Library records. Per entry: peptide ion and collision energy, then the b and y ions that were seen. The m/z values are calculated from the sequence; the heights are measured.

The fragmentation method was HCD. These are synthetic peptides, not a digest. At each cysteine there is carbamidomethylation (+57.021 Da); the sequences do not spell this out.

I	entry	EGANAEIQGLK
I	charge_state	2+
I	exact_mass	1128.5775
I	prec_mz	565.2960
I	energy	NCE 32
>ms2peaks
147.113:42.6 y1+
187.071:32.6 b2+
258.108:15.4 b3+
260.197:12.0 y2+
317.218:64.4 y3+
372.151:9.4 b4+
436.745:6.4 y8++
443.188:6.4 b5+
445.277:48.1 y4+
558.361:87.8 y5+
687.404:100.0 y6+
758.441:83.8 y7+
872.484:45.4 y8+
943.521:14.4 y9+
1000.542:7.7 y10+

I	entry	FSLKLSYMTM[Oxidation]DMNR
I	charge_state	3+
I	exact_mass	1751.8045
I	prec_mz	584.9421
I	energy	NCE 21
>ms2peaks
175.119:7.2 y1+
235.108:11.4 b2+
289.162:7.4 y2+
341.636:36.3 y5++
392.160:75.2 y6++
420.202:10.4 y3+
457.680:10.5 y7++
485.757:7.4 b8++
535.229:69.7 y4+
536.281:9.9 b9++
539.212:7.3 y8++
589.371:7.2 b5+
676.403:7.8 b6+
682.265:71.2 y5+
703.317:6.3 y11++
759.859:50.3 y12++
783.312:100.0 y6+
803.375:37.1 y13++
839.466:71.0 b7+
970.507:48.8 b8+
1071.554:7.5 b9+

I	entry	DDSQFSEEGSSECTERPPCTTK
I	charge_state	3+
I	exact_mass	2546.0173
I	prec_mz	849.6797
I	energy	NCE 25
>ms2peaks
231.061:12.6 b2+
248.160:1.4 y2+
318.093:6.8 b3+
430.226:0.8 y7++
446.152:12.5 b4+
545.271:1.0 y9++
593.220:12.0 b5+
625.287:3.5 y10++
680.252:1.3 b6+
689.808:1.9 y11++
703.344:5.3 y6+
733.324:7.5 y12++
776.840:6.4 y13++
805.351:35.2 y14++
809.295:1.7 b7+
859.445:3.0 y7+
869.872:33.6 y15++
934.393:23.1 y16++
938.337:2.6 b8+
977.909:100.0 y17++
1051.444:79.7 y18++
1115.473:4.5 y19++
1158.989:4.8 y20++
1249.566:1.1 y10+

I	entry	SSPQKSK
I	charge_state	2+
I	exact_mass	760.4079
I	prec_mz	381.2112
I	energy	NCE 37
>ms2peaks
147.113:41.6 y1+
175.071:64.9 b2+
234.145:71.9 y2+
294.179:100.0 y5++
337.695:10.2 y6++
362.240:81.8 y3+
490.298:50.1 y4+
587.351:99.7 y5+

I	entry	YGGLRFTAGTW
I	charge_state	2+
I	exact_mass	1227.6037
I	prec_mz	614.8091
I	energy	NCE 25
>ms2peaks
205.097:100.0 y1+
221.092:6.7 b2+
278.114:5.2 b3+
306.145:32.3 y2+
363.166:6.8 y3+
391.198:1.6 b4+
398.211:0.5 b7++
433.730:1.4 b8++
434.203:3.6 y4+
462.240:3.1 b9++
504.767:1.3 y9++
512.764:12.2 b10++
533.277:0.7 y10++
535.251:1.7 y5+
547.299:6.8 b5+
682.320:1.6 y6+
694.367:4.1 b6+
795.415:12.8 b7+
838.421:7.1 y7+
866.452:27.5 b8+
923.473:30.9 b9+
951.505:1.3 y8+
1008.526:6.2 y9+
1024.521:74.0 b10+
1065.548:6.9 y10+

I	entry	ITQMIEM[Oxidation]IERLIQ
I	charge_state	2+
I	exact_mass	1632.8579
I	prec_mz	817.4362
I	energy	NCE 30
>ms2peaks
147.076:61.0 y1+
215.139:18.2 b2+
260.160:27.1 y2+
343.198:45.5 b3+
373.245:3.1 y3+
474.238:37.1 b4+
529.346:24.7 y4+
587.322:10.7 b5+
631.318:100.0 b10++
658.388:26.4 y5+
687.860:3.4 b11++
710.370:2.7 y11++
716.365:4.7 b6+
771.472:19.6 y6+
863.400:7.6 b7+
918.508:20.9 y7+
1047.550:59.2 y8+
1105.527:2.9 b9+
1160.634:39.0 y9+
1261.628:15.6 b10+
1291.675:28.6 y10+
1374.712:25.1 b11+
1419.733:8.2 y11+
1487.796:16.7 b12+

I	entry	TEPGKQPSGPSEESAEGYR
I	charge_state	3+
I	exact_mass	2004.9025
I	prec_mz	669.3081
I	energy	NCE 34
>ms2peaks
175.119:13.2 y1+
231.098:59.0 b2+
395.204:31.6 y3+
524.246:23.6 y4+
533.762:4.1 b11++
562.746:16.9 y10++
595.283:26.8 y5+
641.325:5.9 b6+
682.315:58.9 y6+
683.299:30.8 y13++
811.358:38.8 y7+
839.887:12.8 y16++
888.413:100.0 y17++
940.401:20.2 y8+
1027.433:18.8 y9+
1124.485:7.8 y10+
1181.507:11.6 y11+
1268.539:7.5 y12+
1365.592:72.7 y13+
1493.650:6.0 y14+

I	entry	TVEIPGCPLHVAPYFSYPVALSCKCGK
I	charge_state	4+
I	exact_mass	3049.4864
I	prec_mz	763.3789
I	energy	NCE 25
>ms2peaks
147.113:0.7 y1+
201.123:67.8 b2+
204.134:1.5 y2+
330.166:100.0 b3+
364.165:1.9 y3+
426.707:0.6 y7++
443.250:19.1 b4+
462.225:1.6 y8++
492.260:0.7 y4+
540.303:0.6 b5+
552.779:0.3 b10++
560.286:20.3 y10++
592.953:0.9 y15+++
637.832:0.5 b12++
641.818:3.6 y11++
652.291:1.3 y5+
685.334:1.7 y12++
695.341:0.5 y18+++
739.323:4.6 y6+
758.868:0.9 y13++
765.387:1.3 y20+++
837.738:1.0 y22+++
852.407:3.6 y7+
854.408:1.1 b8+
888.926:3.1 y15++
923.444:3.9 y8+
924.445:4.6 y16++
973.979:1.0 y17++
1022.512:1.8 y9+
1042.508:0.6 y18++
1119.565:11.4 y10+
1147.577:1.1 y20++
1282.628:0.5 y11+
1304.629:0.4 y23++
1369.660:0.5 y12+

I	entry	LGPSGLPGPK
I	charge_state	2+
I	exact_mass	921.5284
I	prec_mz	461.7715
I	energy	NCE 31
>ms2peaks
147.113:6.8 y1+
171.113:10.8 b2+
244.166:3.3 y2+
268.166:1.4 b3+
301.187:1.7 y3+
355.198:2.1 b4+
376.719:100.0 y8++
398.240:19.8 y4+
405.229:10.2 y9++
412.219:1.7 b5+
511.324:1.6 y5+
525.303:0.8 b6+
568.345:15.8 y6+
655.377:33.7 y7+
752.430:11.7 y8+
809.452:21.7 y9+